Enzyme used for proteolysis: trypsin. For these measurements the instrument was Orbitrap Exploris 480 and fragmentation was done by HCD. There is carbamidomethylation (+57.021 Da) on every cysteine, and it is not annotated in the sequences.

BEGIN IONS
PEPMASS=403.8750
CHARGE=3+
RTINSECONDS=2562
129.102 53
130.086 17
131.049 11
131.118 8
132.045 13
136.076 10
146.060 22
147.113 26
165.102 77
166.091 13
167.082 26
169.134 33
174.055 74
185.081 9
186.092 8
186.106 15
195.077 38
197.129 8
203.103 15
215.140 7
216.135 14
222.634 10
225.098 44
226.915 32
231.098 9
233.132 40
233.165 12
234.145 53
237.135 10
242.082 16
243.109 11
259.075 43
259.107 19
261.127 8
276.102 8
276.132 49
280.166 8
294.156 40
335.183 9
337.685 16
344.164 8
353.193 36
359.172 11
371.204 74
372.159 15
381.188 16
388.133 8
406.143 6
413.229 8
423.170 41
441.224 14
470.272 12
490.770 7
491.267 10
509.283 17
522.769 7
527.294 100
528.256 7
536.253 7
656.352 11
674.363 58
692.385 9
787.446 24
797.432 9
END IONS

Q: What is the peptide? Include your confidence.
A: FQM[+15.9949]LFGVHSK [high, 99%]

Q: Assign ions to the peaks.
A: y1 = 147.113, y2 = 234.145, y3 = 371.204, y3^2 = 186.106, y4 = 470.272, y5 = 527.294, y6 = 674.363, y6^2 = 337.685, y7 = 787.446, b2 = 276.132, b3 = 423.170, b4 = 536.253, y1-H2O = 129.102, y1-NH3 = 130.086, y2-H2O = 216.135, y3-H2O = 353.193, y5-H2O = 509.283, y6-H2O = 656.352, y9-H2O^2 = 522.769, b2-NH3 = 259.107, b3-CH4SO = 359.172, b3-NH3 = 406.143, int HS = 225.098, int M[+15.9949]L-CO = 233.132, int VH = 237.135, int M[+15.9949]L = 261.127, int QM[+15.9949] = 276.102, int GVH = 294.156, int GVHS = 381.188, int FGVH = 441.224

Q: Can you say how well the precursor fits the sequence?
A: That is an error of +1.6 ppm, since the calculated m/z is 403.8743.

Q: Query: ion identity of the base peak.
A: m/z 527.294 = y5; the last 5 residues (GVHSK), charge 1+.

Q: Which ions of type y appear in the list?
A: y1, y2, y3, y4, y5, y6 and y7.